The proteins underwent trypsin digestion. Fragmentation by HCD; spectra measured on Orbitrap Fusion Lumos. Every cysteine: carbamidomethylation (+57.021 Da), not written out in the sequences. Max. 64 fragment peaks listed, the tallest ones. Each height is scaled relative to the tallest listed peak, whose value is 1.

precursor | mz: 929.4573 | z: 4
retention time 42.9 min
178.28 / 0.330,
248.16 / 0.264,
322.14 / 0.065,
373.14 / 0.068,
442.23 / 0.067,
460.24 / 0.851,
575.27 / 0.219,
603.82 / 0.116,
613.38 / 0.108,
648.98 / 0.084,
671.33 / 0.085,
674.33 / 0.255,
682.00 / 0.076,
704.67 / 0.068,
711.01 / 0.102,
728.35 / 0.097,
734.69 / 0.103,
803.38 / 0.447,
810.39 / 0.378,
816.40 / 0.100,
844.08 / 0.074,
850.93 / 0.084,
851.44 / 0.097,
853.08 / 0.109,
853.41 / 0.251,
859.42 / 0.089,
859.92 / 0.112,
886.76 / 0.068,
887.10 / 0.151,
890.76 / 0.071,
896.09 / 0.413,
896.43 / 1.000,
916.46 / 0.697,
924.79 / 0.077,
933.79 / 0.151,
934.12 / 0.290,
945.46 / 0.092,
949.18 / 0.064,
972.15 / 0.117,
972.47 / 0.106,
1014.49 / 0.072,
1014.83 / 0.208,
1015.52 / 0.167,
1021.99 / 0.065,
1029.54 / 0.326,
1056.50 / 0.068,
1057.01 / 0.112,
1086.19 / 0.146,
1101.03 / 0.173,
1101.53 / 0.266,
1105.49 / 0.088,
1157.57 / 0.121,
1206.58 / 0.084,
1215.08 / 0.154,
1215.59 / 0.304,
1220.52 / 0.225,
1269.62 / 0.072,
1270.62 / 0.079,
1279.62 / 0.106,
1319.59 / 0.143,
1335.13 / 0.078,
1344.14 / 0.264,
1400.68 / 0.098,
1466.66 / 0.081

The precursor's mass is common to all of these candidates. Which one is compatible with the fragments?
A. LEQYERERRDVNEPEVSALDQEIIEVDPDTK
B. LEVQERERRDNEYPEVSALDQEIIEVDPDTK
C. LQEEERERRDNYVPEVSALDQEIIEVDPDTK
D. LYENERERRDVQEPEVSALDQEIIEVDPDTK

The answer is C. b and y ion matches: 18 for A, 18 for B, 20 for C and 18 for D.

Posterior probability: 99%
Identified fragments: y2 (248.16), internal DQE (373.14), y4-H2O (442.23), y4 (460.24), y5 (575.27), b10^2 (671.33), y6 (674.33), b11^2 (728.35), y7 (803.38), b20^3 (810.39), b21^3 (853.08), b21^3 M+1 (853.41), b13^2 (859.42), b13^2 M+1 (859.92), b22^3 (896.09), b22^3 M+1 (896.43), y8 (916.46), b23^3 (933.79), b23^3 M+1 (934.12), b15^2 (972.47), b25^3 (1014.49), b25^3 M+1 (1014.83), b16^2 (1021.99), y9 (1029.54), b17-H2O^2 (1056.50), b17-NH3^2 (1057.01), b18^2 (1101.03), b18^2 M+1 (1101.53), b19^2 (1157.57), b20-NH3^2 (1206.58), b20^2 (1215.08), b20^2 M+1 (1215.59), y11-NH3 (1269.62), y11-NH3 M+1 (1270.62), b22-NH3^2 (1335.13)
Probably mixed in: TGYAFVDCPDESWALK/2 at m/z 929.92, with b3 (322.14), y8 (945.46), y9 (1105.49), y10 (1220.52), y11 (1319.59), y12 (1466.66)